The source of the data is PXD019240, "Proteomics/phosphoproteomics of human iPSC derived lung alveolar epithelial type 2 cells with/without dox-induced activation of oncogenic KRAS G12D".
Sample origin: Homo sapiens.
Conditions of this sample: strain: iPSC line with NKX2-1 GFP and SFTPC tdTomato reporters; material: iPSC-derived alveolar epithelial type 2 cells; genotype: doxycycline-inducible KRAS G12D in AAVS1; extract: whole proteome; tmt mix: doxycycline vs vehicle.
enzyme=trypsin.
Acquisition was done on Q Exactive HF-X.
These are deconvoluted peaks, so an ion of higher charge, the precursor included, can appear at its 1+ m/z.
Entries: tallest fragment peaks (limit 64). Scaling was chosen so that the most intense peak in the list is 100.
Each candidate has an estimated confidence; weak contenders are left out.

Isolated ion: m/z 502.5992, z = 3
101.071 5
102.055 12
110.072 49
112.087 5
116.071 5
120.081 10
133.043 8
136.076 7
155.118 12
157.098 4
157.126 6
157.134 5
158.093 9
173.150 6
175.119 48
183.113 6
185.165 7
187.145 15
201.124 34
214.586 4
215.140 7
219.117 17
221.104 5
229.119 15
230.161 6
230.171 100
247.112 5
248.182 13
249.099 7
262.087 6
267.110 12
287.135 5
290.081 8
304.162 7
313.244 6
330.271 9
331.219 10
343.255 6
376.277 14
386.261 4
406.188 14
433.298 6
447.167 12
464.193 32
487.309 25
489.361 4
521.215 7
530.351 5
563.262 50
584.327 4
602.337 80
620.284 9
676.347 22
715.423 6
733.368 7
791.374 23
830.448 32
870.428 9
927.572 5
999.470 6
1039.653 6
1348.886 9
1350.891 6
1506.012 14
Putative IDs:
1) K[+229.1629]EDLDIVC[+57.0215]ER (90%)
2) [+229.1629]-KEDLDIVC[+57.0215]ER (5%)
Formula: C60[13C]4H109N16[15N]O22S
Precursor error: -0.0 ppm
Protein: DNA mismatch repair protein Mlh1 (MLH1, P40692)
Location: 70-79
Organism: Homo sapiens
Precursor neutral mass: 1504.776 Da
Peaks accounted for under the best match:
101.071 5 unknown
102.055 12 imm. E
110.072 49 unknown
112.087 5 imm. R-NH3
116.071 5 unknown
120.081 10 unknown
133.043 8 imm. C(cam)
136.076 7 unknown
155.118 12 unknown
157.098 4 unknown
157.126 6 unknown
157.134 5 unknown
158.093 9 y(1)-NH3
173.150 6 unknown
175.119 48 y(1)
183.113 6 unknown
185.165 7 unknown
187.145 15 unknown
201.124 34 unknown
214.586 4 unknown
215.140 7 unknown
219.117 17 unknown
221.104 5 unknown
229.119 15 unknown
230.161 6 unknown
230.171 100 whole tag
247.112 5 unknown
248.182 13 unknown
249.099 7 unknown
262.087 6 unknown
267.110 12 unknown
287.135 5 y(2)-NH3
290.081 8 unknown
304.162 7 y(2)
313.244 6 unknown
330.271 9 a(1)
331.219 10 unknown
343.255 6 unknown
376.277 14 unknown
386.261 4 unknown
406.188 14 unknown
433.298 6 unknown
447.167 12 y(3)-NH3
464.193 32 y(3)
487.309 25 b(2)
489.361 4 unknown
521.215 7 unknown
530.351 5 unknown
563.262 50 y(4)
584.327 4 b(3)-H2O
602.337 80 b(3)
620.284 9 unknown
676.347 22 y(5)
715.423 6 b(4)
733.368 7 unknown
791.374 23 y(6)
830.448 32 b(5)
870.428 9 unknown
927.572 5 unknown
999.470 6 unknown
1039.653 6 unknown
1348.886 9 unknown
1350.891 6 unknown
1506.012 14 unknown